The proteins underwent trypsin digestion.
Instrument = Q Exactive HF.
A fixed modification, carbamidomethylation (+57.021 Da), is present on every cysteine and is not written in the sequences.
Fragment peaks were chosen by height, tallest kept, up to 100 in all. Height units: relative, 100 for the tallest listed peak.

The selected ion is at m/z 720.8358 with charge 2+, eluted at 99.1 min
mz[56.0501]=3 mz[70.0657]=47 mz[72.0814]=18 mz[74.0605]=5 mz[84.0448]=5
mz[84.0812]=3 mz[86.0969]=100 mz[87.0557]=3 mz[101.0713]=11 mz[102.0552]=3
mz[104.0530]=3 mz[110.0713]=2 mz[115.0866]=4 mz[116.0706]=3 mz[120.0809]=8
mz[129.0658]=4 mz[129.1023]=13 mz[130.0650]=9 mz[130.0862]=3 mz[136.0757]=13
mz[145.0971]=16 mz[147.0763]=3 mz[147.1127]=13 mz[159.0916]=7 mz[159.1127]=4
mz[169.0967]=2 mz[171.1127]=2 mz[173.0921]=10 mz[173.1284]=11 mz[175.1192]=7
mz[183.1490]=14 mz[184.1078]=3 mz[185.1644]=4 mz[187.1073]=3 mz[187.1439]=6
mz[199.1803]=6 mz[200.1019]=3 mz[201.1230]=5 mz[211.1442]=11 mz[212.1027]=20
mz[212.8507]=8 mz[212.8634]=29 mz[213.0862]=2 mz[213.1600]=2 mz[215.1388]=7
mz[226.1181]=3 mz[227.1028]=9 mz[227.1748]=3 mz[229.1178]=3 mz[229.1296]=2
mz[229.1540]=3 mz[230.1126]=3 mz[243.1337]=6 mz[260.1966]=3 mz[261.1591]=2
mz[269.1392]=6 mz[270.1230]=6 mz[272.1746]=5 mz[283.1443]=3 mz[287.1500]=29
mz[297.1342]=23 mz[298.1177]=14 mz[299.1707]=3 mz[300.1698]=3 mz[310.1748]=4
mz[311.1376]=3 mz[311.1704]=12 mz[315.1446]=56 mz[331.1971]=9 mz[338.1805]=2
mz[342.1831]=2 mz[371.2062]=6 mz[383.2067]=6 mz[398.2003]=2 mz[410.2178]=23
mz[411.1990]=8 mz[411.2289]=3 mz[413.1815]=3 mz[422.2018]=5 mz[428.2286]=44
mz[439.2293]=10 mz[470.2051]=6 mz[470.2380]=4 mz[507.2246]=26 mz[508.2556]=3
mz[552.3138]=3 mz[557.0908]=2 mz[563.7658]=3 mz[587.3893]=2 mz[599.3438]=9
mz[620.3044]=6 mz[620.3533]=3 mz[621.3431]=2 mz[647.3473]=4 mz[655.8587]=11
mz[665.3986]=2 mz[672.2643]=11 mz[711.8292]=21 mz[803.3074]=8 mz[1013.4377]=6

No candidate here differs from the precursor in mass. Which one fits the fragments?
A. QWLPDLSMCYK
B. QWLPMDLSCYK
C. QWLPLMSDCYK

C, that is, QWLPLMSDCYK. Count the b and y ions that match: 8 for A, 8 for B and 10 for C.

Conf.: 0.99
Fragment matches: imm P 70.0657; imm Q-NH3 84.0448; imm K-NH3 84.0812; imm L/I 86.0969; a1 101.0713; imm M 104.0530; y1-H2O 129.1023; y1-NH3 130.0862; imm Y 136.0757; y1 147.1127; imm W 159.0916; LP-CO internal 183.1490; LP internal 211.1442; WL-CO internal 272.1746; a2 287.1500; b2-H2O 297.1342; b2-NH3 298.1177; WL internal 300.1698; y2 310.1748; b2 315.1446; PLM internal 342.1831; b3-H2O 410.2178; b3-NH3 411.1990; b3 428.2286; y3 470.2051; y8²⁺ 507.2246; b4-NH3 508.2556; y9²⁺ 563.7658; b5-H2O 620.3533; b5-NH3 621.3431; y5 672.2643; prec-H2O²⁺ 711.8292; y6 803.3074; y8 1013.4377